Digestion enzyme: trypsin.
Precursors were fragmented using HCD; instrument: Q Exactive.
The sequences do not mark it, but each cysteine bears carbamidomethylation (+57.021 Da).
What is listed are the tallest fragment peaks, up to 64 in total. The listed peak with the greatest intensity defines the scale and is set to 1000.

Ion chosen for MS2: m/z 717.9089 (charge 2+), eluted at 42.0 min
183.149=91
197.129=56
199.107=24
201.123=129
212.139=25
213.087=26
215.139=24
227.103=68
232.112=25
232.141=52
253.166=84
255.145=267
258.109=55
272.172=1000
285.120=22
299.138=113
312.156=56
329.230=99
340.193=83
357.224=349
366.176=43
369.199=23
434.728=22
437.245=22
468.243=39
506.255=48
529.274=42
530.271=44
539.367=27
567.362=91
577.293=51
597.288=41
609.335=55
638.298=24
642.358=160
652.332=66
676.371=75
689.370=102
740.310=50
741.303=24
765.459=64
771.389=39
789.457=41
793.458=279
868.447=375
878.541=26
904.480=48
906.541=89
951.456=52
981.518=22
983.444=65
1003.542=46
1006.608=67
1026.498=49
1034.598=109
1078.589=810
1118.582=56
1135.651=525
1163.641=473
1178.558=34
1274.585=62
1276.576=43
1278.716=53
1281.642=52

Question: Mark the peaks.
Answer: 272.172 y2, 529.274 y4, 642.358 y5, 868.447 y7, 434.728 y7++, 1078.589 y9, 201.123 b2, 357.224 b3, 567.362 b5, 793.458 b7, 906.541 b8, 1034.598 b9, 1163.641 b10, 255.145 y2-NH3, 609.335 y10-NH3++, 329.230 a3, 539.367 a5, 765.459 a7, 878.541 a8, 1006.608 a9, 1135.651 a10, 199.107 int(PE-CO), 227.103 int(PE), 258.109 int(QE), 468.243 int(PELQ), 597.288 int(PELQE)

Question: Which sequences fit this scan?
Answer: SLRPLPELQEPR
Confidence in the match: secure, 99%
Alternative assignments: nothing close

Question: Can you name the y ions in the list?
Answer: y2, y4, y5, y7 and y9.

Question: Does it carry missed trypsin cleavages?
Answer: No.